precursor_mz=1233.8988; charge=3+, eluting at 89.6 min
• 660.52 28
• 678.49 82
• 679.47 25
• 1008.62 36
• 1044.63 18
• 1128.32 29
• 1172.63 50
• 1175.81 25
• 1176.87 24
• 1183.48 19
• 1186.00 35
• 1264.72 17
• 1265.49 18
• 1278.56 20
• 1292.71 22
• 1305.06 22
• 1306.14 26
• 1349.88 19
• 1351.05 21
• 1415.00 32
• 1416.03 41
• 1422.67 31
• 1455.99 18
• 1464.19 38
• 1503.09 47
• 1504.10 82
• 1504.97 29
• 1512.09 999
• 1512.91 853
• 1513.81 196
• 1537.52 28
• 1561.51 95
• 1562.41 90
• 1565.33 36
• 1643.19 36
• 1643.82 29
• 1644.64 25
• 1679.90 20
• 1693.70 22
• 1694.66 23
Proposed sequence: ADKTYVPPPFSQDLFTFHADMC(cam)QSQNEELQR
Assignment confidence: 90%
Calculated mass: 3698.6770 Da
Precursor error: -0.7 ppm
Source protein: Afamin (AFM, P43652)
Protein's organism: Homo sapiens
Precursor neutral mass: 3698.675 Da
Stretches of unproven order: A1-K3, T4-Y5, P9-F10, S11-A19, M21-R31
Fragment matches:
* 1512.09 = y25^2
* 1561.51 = y26^2
* 678.49 = b6
* 1415.00 = y23^2
* 1422.67 = y11
* 660.52 = b6-18
* 1537.52 = y12
* 679.47 = b6 13C
* 1693.70 = y28^2
* 1292.71 = y21^2

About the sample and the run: Material from Homo sapiens was analysed. Plasma immunodepleted of 14 abundant proteins (MARS-14), acetone precipitated, S-Trap trypsin digestion; nanoLC (125 min gradient, C18) on Orbitrap Elite, label-free quantification with MaxQuant. Sample conditions: material: blood plasma, immunodepleted of 14 abundant proteins. The peptides come from proteins digested with trypsin. Precursors were fragmented using CID; instrument: LTQ Orbitrap Elite. Fragment masses are of low resolution, good to about 0.5 m/z.